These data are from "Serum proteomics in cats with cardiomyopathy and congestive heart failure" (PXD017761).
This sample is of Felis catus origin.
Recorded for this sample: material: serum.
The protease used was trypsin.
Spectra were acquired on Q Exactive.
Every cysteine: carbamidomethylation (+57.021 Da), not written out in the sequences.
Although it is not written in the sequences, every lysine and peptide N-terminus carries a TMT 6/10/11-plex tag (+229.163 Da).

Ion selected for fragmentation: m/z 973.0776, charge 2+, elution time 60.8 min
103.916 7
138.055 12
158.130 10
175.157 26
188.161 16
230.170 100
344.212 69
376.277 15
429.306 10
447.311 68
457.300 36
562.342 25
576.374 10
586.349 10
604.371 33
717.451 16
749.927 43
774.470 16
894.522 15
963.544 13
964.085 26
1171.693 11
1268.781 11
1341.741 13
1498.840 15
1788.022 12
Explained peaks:
230.170: tag ion
344.212: b1
376.277: y1
429.306: a2
447.311: y2
457.300: b2
562.342: y3
576.374: a3
586.349: y6^2
604.371: b3
717.451: b4
749.927: b9^2
774.470: b5
964.085: precursor-H2O^2
1171.693: y6
1268.781: b7
1498.840: b9
Proposed sequence: NLFLGHKDDAK
Match confidence: 99%
Precursor error: +0.3 ppm; Cleavages seen: 9 of 10; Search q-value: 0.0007; Observed mass: 1944.141 Da; Order not fixed by the main ion series: H6-K7